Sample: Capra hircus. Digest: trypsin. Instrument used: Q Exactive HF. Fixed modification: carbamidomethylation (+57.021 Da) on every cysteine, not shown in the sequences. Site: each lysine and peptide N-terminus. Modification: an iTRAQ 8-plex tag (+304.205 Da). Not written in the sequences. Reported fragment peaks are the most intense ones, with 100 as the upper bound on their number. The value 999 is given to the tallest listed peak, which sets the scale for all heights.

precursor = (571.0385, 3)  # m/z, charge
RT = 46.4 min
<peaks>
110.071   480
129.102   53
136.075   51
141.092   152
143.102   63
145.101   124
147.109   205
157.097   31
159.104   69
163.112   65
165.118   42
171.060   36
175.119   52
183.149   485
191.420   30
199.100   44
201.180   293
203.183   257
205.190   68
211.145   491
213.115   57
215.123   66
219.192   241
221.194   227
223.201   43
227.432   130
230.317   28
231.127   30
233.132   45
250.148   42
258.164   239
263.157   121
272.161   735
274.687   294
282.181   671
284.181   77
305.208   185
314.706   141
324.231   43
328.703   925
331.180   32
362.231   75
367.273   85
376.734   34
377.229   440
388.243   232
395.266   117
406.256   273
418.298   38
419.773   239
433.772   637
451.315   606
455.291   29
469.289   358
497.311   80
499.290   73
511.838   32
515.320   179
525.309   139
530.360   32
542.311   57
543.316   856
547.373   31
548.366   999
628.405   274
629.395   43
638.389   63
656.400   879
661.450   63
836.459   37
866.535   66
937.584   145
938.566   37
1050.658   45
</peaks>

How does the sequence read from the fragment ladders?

Precursor: m/z 571.0385; charge: 3+; neutral mass: 1710.094 Da.

y ions, from the C-terminus, starting at water plus a proton (19.018):
y1 451.315: +432.297 = K(+304.21)
y2 548.366: +97.051 = P
y3 661.450: +113.084 = L/I
Intact peptide (MH+) less the final y ion: 1049.65 = unidentified residues

Starting from a proton (1.007), the b series reads from the N-terminus:
b1 406.256: +405.249 = T with the terminal +304.21
b2 543.316: +137.060 = H
b3 656.400: +113.084 = L/I
b5 866.535: +210.135 = perhaps L/I + P (order unknown)
b7 1050.658: +184.123 = perhaps A + L/I (order unknown)
Step from the last b ion to MH+ less water: 642.43 = unidentified residues

So far the sequence reads THL{210.135}{184.123}LPK, with masses in place of the unread parts. Any L could be I.

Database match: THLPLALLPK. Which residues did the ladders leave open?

Gap 210.135 -> PL (210.137)
Gap 184.123 -> AL (184.121)
Calculated mass 1710.102 Da; observed 1710.094 Da.

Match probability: 0.99
Peak labels: y1 = 451.315; y2 = 548.366; y2^2+ = 274.687; y3 = 661.450; b1 = 406.256; b2 = 543.316; b2^2+ = 272.161; b3 = 656.400; b3^2+ = 328.703; b4^2+ = 377.229; b5 = 866.535; b5^2+ = 433.772; b6^2+ = 469.289; b7 = 1050.658; y2-H2O = 530.360; b2-H2O = 525.309; b2-H2O^2+ = 263.157; b3-H2O = 638.389; a2 = 515.320; a3 = 628.405; internal LP-CO = 183.149; internal LP = 211.145; internal PLA = 282.181; internal LPLA = 395.266; imm H = 110.071; tag ion = 305.208